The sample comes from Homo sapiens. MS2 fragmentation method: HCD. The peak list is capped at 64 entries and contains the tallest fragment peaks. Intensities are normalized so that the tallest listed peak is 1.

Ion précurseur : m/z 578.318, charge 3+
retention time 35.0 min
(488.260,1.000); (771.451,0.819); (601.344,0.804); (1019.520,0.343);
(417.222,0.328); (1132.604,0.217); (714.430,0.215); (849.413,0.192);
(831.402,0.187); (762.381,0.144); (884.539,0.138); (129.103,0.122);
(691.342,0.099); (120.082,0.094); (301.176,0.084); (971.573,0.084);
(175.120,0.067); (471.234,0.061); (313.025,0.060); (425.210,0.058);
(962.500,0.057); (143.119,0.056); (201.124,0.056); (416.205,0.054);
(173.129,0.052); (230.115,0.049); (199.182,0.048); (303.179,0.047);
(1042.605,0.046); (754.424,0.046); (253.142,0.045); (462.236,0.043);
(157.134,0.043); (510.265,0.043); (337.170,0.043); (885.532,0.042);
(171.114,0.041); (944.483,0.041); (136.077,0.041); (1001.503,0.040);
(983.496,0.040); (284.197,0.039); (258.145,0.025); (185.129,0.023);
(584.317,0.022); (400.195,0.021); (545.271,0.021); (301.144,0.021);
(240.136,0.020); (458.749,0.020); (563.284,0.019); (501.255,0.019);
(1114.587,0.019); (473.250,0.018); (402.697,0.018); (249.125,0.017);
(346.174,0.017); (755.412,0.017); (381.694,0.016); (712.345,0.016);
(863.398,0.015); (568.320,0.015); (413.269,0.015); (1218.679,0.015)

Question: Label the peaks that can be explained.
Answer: y1 +R at 175.120, y2 +Q at 303.179, y3 +N at 417.222, y4 +A at 488.260, y5 +L at 601.344, y5(2+) at 301.176, y6 +L at 714.430, y7 +G at 771.451, y8 +L at 884.539, y9 +S at 971.573, y10 +A at 1042.605, b2 +KE at 258.145, b4 +GF at 462.236, b5 +T at 563.284, b6 +Q at 691.342, b6(2+) at 346.174, b7 +A at 762.381, b7(2+) at 381.694, b8 +S at 849.413, b8(2+) at 425.210, b9 +L at 962.500, b10 +G at 1019.520, b10(2+) at 510.265, b11 +L at 1132.604, y3-17 at 400.195, y4-17 at 471.234, y5-17 at 584.317, y7-17 at 754.424, b2-18 at 240.136, b5-18 at 545.271, b6-18(2+) at 337.170, b8-18 at 831.402, b8-18(2+) at 416.205, b9-18 at 944.483, b10-18 at 1001.503, b10-18(2+) at 501.255, b11-18 at 1114.587, internal-LG-28 at 143.119, internal-LA-28 at 157.134, internal-LG at 171.114, internal-SL-28 at 173.129, internal-LA at 185.129, internal-SL at 201.124, internal-TQ at 230.115, internal-FT at 249.125, internal-LGL at 284.197, imm F at 120.082

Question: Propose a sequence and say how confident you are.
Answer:
1) KEGFTQASLGLLANQR	very strong

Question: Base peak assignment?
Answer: Identity of m/z 488.260: y4 - the last 4 residues (ANQR), charge 1+.